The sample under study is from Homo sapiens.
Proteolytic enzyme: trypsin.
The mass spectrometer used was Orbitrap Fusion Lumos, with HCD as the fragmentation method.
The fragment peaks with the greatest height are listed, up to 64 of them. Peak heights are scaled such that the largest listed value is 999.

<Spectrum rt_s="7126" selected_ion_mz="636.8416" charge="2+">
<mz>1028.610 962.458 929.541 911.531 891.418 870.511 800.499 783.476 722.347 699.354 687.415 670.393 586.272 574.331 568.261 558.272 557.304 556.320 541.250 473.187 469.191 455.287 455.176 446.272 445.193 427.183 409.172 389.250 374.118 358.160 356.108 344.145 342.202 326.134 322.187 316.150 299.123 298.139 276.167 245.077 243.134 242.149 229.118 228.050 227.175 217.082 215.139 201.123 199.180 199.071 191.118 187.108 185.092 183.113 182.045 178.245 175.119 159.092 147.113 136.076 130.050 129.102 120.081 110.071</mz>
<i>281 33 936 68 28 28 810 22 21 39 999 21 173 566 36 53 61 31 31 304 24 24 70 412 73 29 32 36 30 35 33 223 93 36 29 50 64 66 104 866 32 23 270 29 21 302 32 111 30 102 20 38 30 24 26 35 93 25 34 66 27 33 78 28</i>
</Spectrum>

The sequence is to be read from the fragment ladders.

The neutral mass calculated from the precursor m/z 636.8416 and charge 2+ is 1271.669 Da.

y ladder as read from the C-terminus, with water plus a proton (19.018) as the base:
y1 175.119: +156.101 = R
y2 276.167: +101.048 = T
y3 389.250: +113.083 = L/I
y4 446.272: +57.022 = G
y5 574.331: +128.059 = Q
y6 687.415: +113.084 = L/I
y7 800.499: +113.084 = L/I
y8 929.541: +129.042 = E
y9 1028.610: +99.069 = V
The gap from the last y ion to the whole peptide (MH+) is 244.07, which corresponds to perhaps D + E (order unknown)

Beginning at a proton (1.007), read the b ions from the N-terminus:
b2 245.077: +244.070 = perhaps D + E, or M(+15.99) + P (order unknown)
b3 344.145: +99.068 = V
b4 473.187: +129.042 = E
b5 586.272: +113.085 = L/I
b6 699.354: +113.082 = L/I

Combined: (244.070 Da)VELLQGLTR. These steps give only the mass of each gap. Each L may be isoleucine.

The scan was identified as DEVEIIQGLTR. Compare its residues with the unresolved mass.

The gap of 244.070 is DE, calculated 244.070.
The whole peptide comes to 1271.672 Da, against 1271.669 measured.

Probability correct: 0.99
Fragment ions:
- 175.119: y1
- 276.167: y2
- 389.250: y3
- 446.272: y4
- 574.331: y5
- 687.415: y6
- 800.499: y7
- 929.541: y8
- 1028.610: y9
- 245.077: b2
- 344.145: b3
- 473.187: b4
- 586.272: b5
- 699.354: b6
- 556.320: y5-18
- 557.304: y5-17
- 670.393: y6-17
- 783.476: y7-17
- 911.531: y8-18
- 326.134: b3-18
- 455.176: b4-18
- 568.261: b5-18
- 217.082: a2
- 316.150: a3
- 445.193: a4
- 199.180: internal II-28
- 201.123: internal EV-28
- 215.139: internal LT
- 227.175: internal II
- 229.118: internal EV
- 242.149: internal IQ
- 243.134: internal EI
- 342.202: internal VEI
- 358.160: internal EVE
- 455.287: internal VEII